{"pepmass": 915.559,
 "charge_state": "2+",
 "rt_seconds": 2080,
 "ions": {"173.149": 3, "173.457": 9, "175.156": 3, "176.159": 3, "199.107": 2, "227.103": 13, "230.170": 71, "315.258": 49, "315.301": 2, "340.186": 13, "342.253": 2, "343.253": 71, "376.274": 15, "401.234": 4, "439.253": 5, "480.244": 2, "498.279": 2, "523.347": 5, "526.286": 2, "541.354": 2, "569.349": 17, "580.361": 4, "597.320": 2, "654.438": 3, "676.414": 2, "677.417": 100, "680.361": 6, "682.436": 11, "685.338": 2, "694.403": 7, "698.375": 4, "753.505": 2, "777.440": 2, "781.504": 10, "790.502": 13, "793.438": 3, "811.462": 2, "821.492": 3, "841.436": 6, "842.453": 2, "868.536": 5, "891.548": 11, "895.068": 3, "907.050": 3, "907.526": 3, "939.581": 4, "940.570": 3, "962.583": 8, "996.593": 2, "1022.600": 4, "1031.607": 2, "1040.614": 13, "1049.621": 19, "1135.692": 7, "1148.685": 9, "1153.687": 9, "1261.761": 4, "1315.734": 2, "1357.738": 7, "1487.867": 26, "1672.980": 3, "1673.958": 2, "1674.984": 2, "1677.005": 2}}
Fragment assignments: 199.107 internal-PE-CO; 227.103 internal-PE; 230.170 intact tag; 315.258 a1; 340.186 internal-PEI; 343.253 b1; 376.274 y1; 439.253 internal-PEIV; 523.347 y2; 526.286 internal-PEIVS; 541.354 a3; 569.349 b3; 580.361 y3; 597.320 internal-PEIVSA; 654.438 a4; 677.417 y4; 682.436 b4; 753.505 a5; 781.504 b5; 790.502 y5; 868.536 b6; 891.548 y6; 907.050 precursor-NH3++; 939.581 b7; 962.583 y7; 1022.600 b8-H2O; 1031.607 y8-H2O; 1040.614 b8; 1049.621 y8; 1135.692 b9-H2O; 1148.685 y9; 1153.687 b9; 1261.761 y10; 1487.867 y12
Best hit: [TMT6plex]-IPEIVSATLPGFK[TMT6plex]
How sure: 0.99
PTMs: a TMT 6/10/11-plex tag on the N-terminus and a TMT 6/10/11-plex tag on K13
Monoisotopic mass: 1829.1068 Da
Measured neutral mass: 1829.103 Da
Order not fixed by the main ion series: P2-E3

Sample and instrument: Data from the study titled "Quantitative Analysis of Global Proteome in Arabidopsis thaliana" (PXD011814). The material is from Arabidopsis thaliana. Experimental condition: material: seedling. Digestion of the proteins employed trypsin. The peptide ions were fragmented by HCD; the mass spectrometer was Q Exactive.